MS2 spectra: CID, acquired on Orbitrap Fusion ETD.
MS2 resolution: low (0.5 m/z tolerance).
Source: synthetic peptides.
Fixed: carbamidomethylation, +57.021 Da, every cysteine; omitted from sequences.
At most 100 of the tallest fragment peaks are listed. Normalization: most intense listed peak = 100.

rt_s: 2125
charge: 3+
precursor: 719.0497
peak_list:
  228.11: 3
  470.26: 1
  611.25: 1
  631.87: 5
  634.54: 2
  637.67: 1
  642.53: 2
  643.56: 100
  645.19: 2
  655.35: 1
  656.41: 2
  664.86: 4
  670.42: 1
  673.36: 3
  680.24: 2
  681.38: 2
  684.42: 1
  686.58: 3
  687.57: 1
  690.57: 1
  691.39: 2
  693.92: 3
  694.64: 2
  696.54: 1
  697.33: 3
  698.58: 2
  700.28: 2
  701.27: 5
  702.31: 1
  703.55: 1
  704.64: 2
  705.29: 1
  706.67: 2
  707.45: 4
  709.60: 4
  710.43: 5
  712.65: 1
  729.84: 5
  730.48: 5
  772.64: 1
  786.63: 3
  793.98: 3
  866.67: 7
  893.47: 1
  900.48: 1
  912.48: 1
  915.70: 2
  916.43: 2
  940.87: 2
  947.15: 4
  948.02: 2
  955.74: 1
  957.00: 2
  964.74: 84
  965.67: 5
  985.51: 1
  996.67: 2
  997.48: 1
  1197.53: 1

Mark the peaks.
631.87 [y12^2+], 729.84 [y14^2+], 786.63 [y15^2+], 866.67 [y16^2+], 964.74 [y18^2+], 643.56 [y18^3+], 228.11 [b2], 697.33 [b6], 686.58 [b13^2+]

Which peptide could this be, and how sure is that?
VQPVCLPVPGARPPPGTPCR (0.99)